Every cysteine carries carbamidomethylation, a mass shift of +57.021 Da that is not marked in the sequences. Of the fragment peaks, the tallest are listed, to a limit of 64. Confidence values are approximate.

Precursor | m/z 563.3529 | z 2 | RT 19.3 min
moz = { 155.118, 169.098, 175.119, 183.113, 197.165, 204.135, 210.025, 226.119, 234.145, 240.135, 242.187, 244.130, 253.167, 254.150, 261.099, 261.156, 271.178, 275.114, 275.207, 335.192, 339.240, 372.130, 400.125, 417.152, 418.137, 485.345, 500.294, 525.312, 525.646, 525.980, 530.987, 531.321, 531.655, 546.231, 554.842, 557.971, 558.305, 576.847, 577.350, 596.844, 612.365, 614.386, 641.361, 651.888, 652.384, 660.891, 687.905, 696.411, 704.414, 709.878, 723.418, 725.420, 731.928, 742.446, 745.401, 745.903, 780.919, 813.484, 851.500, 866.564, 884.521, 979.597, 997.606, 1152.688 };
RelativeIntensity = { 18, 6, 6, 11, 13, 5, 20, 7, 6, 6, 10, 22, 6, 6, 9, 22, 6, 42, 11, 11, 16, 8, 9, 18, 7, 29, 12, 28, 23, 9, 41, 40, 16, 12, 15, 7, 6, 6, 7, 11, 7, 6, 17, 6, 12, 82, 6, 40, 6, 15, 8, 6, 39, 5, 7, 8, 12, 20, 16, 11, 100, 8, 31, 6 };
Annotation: {"b2": 242.187, "y2": 275.207, "internal PLK": 339.240, "y4": 485.345, "p-NH3++": 554.842, "y5": 614.386, "b6": 641.361, "y6-NH3": 725.420, "y6": 742.446, "y7": 813.484, "b8": 851.500, "y8": 884.521, "b9": 979.597, "y9": 997.606}
Sequences that fit: {"KIAAQEPLKK": 0.99}
PTMs: none
Precursor error: -0.4 ppm
Bond coverage: 8 of 9
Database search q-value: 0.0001
From protein: Fatty acid photodecarboxylase, chloroplastic (FAP, A8JHB7)
Protein's organism: Chlamydomonas reinhardtii
Residues the ladder does not order: P7-L8

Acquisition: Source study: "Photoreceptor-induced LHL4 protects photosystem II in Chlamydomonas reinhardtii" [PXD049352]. The sample was obtained from Chlamydomonas reinhardtii. The proteins were cleaved with trypsin. Note that the instrument was Orbitrap Exploris 480.